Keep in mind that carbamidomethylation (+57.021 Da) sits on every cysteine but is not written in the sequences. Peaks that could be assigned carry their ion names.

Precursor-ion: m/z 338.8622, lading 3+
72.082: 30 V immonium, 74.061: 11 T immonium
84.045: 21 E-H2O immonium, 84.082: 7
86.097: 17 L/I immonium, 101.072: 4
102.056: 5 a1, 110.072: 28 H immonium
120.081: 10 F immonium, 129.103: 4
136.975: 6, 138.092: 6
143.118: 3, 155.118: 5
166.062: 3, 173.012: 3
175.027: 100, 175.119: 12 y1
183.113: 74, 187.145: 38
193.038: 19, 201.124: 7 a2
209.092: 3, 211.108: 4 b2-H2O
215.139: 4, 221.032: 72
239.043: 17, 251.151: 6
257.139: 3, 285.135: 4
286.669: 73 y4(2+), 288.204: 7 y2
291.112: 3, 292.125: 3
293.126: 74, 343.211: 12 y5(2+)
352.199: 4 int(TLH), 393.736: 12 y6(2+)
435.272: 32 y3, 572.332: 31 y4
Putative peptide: EVTLHFLR - 0.99
Modified residues: none
Theoretical neutral mass: 1013.5658 Da
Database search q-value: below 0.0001
Neutral mass: 1013.565 Da
Order not fixed by the main ion series: E1-V2

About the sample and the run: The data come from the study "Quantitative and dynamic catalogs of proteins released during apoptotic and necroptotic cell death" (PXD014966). Sample source (organism): Homo sapiens. The sample: time: 3 h; method: label-free. Peptides were generated by digestion with trypsin. Fragmentation = HCD.